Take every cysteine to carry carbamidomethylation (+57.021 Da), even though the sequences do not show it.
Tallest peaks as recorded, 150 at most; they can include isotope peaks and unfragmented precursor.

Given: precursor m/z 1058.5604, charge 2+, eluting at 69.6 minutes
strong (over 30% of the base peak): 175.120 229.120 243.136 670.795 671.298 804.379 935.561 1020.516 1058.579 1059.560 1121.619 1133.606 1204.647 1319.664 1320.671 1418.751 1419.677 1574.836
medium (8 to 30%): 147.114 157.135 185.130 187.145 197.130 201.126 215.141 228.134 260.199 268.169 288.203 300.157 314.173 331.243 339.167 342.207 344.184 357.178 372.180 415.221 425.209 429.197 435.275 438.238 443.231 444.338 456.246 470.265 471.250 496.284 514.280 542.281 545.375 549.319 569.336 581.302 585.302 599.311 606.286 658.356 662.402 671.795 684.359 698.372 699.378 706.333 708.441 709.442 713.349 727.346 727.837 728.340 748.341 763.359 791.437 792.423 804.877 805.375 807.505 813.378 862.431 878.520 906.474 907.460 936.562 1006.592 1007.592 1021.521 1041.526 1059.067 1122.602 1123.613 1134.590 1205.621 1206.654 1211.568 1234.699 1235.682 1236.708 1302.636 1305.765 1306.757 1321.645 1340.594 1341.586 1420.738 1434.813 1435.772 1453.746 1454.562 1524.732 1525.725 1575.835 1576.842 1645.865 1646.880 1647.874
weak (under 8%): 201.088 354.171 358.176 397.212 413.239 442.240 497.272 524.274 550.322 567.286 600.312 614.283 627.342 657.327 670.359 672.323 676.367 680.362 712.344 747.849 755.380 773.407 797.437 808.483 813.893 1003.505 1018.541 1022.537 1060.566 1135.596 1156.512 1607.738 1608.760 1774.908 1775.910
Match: VELEAK[+27.9949]VDALNDEINFLR
Posterior probability: 90%
Modifications: formylation on K6 | Elemental formula: C93H150N24O32 | Mass error: +10.1 ppm | Backbone bonds with an ion: 16 of 17 | Species: Homo sapiens | Neutral mass: 2115.106 Da
Ion assignments:
175.120,y1+
201.126,a2+
229.120,b2+
288.203,y2+
300.157,int(DAL)
314.173,int(LEA)
339.167,int(EAK[+27.9949]-H2O)
342.207,b3+
354.171,int(ELE-H2O)
357.178,int(EAK[+27.9949])
372.180,int(ELE)
435.275,y3+
456.246,int(EAK[+27.9949]V)
470.265,int(LEAK[+27.9949])
471.250,b4+
524.274,b5-H2O+
542.281,b5+
549.319,y4+
550.322,y4+ isotope
662.402,y5+
680.362,b6-H2O+
698.372,b6+
699.378,b6+ isotope
791.437,y6+
797.437,b7+
906.474,y7+
1003.505,y8-NH3+
1020.516,y8+
1021.521,y8+ isotope
1133.606,y9+
1204.647,y10+
1302.636,y11-NH3+
1319.664,y11+
1320.671,y11+ isotope
1418.751,y12+
1574.836,y13+
1575.835,y13+ isotope
1576.842,y13+ 2nd isotope
1645.865,y14+
1646.880,y14+ isotope
1647.874,y14+ 2nd isotope
1774.908,y15+
1775.910,y15+ isotope

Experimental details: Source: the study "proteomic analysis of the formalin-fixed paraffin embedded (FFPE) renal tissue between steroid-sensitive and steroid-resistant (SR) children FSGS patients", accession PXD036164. Organism(s): Homo sapiens. Sample conditions: material: kidney biopsy, formalin-fixed paraffin-embedded; clinical group: focal segmental glomerulosclerosis (children). Digest: trypsin. Note that the data were acquired on Q Exactive HF with HCD fragmentation.